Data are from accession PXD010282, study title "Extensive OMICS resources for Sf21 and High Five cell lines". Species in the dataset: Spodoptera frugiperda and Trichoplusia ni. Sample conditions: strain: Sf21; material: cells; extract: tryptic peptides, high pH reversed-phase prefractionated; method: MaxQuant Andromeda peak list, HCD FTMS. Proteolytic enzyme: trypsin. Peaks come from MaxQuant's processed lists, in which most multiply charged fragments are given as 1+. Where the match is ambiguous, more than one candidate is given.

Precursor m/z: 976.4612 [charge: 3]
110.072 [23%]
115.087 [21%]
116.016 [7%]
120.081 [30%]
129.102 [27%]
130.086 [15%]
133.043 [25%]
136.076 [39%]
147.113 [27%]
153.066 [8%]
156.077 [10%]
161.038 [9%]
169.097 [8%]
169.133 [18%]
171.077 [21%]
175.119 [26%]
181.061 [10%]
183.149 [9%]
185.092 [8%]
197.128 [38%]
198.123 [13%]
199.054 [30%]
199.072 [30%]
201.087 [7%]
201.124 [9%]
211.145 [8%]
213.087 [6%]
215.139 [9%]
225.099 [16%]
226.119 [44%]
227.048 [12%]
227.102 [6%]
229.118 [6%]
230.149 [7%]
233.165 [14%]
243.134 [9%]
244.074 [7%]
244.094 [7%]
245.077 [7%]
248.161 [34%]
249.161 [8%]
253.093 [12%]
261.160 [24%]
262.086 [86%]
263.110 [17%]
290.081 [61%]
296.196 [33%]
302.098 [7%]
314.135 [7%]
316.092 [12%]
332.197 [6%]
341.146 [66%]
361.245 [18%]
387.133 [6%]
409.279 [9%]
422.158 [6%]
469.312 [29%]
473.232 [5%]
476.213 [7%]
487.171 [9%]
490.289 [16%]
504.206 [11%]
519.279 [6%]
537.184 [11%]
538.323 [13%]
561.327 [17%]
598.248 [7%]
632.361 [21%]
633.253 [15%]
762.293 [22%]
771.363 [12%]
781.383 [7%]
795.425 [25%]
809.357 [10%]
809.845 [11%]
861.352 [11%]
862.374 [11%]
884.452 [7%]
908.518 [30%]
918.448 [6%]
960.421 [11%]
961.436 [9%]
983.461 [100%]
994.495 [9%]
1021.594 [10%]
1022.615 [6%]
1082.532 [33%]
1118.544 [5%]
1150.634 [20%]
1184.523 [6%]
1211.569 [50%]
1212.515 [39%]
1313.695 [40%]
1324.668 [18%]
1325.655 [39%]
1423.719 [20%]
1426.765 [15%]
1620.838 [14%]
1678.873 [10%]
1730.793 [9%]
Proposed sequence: C(+57.02)EPQDYEEVVN(+0.98)HLYEILYAAEITK [95%]
Calculated monoisotopic mass: 2926.3583 Da | Error: +1.2 ppm | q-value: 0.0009 | Measured neutral mass: 2926.362 Da | Residues the ladder does not order: C1-E2, Q4-V10, N11-L13
Peaks accounted for: 262.086 a2 | 341.146 int. PQD | 290.081 b2 | 1313.695 y11 | 136.076 immonium Y | 248.161 y2 | 908.518 y8 | 129.102 y1-H2O | 147.113 y1 | 133.043 a1 | 795.425 y7 | 110.072 immonium H | 762.293 int. PQDYEE | 632.361 y6 | 1150.634 y10 | 361.245 y3 | 561.327 y5 | 490.289 y4 | 130.086 y1-NH3 | 633.253 int. PQDYE | 504.206 int. PQDY | 537.184 int. DYEE | 1021.594 y9 | 1678.873 y14 | 230.149 y2-H2O | 422.158 int. YEE | 387.133 b3 | 519.279 int. LYEI